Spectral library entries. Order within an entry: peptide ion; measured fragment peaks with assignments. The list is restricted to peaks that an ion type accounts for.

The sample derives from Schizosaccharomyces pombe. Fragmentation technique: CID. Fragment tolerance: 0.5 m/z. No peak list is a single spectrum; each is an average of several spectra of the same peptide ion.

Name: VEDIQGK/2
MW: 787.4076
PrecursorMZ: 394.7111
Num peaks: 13
201.20 20 a2
204.20 3 y2
211.10 3 b2-H2O
229.10 27 b2
332.20 3 y3
344.20 4 b3
445.30 5 y4
457.20 1 b4
560.30 100 y5
561.40 7 y5 M+1
585.30 2 b5
689.30 15 y6
690.30 3 y6 M+1
Estimated probability: 99%

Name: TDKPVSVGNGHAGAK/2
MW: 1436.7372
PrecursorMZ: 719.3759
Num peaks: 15
540.20 5 y6
541.20 11 b5
547.40 8 y12^2
611.40 76 y13^2
628.50 6 b6
654.40 4 y7
810.30 11 y9
811.30 3 y9 M+1
897.40 28 y10
996.30 4 y11
1075.50 10 b11-NH3 or y12-H2O
1092.70 12 b11
1093.50 100 y12
1094.50 31 y12 M+1
1163.60 5 b12
Estimated probability: 99%

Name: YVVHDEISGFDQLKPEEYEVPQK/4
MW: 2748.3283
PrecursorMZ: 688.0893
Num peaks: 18
471.30 14 y4
560.00 53 y9^2
584.20 16 y14^3
600.40 16 y5
624.00 59 y10^2
632.10 47 b11^2 or y16^3
743.30 22 b6
744.60 37 y12^2
752.50 40 b13^2
763.40 18 y6
802.10 100 y13^2
816.50 34 b14^2
856.40 30 b7
875.70 27 y14^2
903.90 28 y15^2
947.70 39 y16^2
994.20 43 b17^2
1000.60 15 b9
Estimated probability: 99%

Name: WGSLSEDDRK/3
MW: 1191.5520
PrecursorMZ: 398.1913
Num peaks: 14
152.20 15 y2^2
209.70 10 y3^2
267.10 14 y4^2
303.30 7 y2
379.40 22 b7-H2O^2
388.50 42 b7^2
392.50 100 precursor-H2O^3
418.30 10 y3
431.70 7 y7^2
475.40 14 y8^2
494.90 10 y9-H2O^2
503.70 64 y9^2
531.30 29 b5
533.30 6 y4
Estimated probability: 99%

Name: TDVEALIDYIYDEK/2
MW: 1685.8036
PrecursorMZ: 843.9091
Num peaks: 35
276.20 6 y2
391.20 23 y3
498.20 6 b5-H2O
516.30 9 b5
554.30 51 y4
555.30 6 y4 M+1
611.30 15 b6-H2O
629.30 35 b6
667.40 20 y5
724.40 12 b7-H2O
736.00 6 y12^2
742.40 43 b7
743.40 6 b7 M+1
830.40 40 y6
835.00 6 precursor-H2O^2
857.50 5 b8
945.40 100 y7
946.50 15 y7 M+1
1020.40 24 b9
1021.40 6 b9 M+1
1058.40 83 y8
1059.50 15 y8 M+1
1115.40 9 b10-H2O
1133.50 49 b10
1134.50 10 b10 M+1
1171.50 36 y9
1172.40 7 y9 M+1
1242.60 19 y10
1243.70 5 y10 M+1
1278.60 6 b11-H2O
1296.50 42 b11
1297.60 9 b11 M+1
1371.70 12 y11
1411.60 8 b12
1540.60 11 b13
Estimated probability: 99%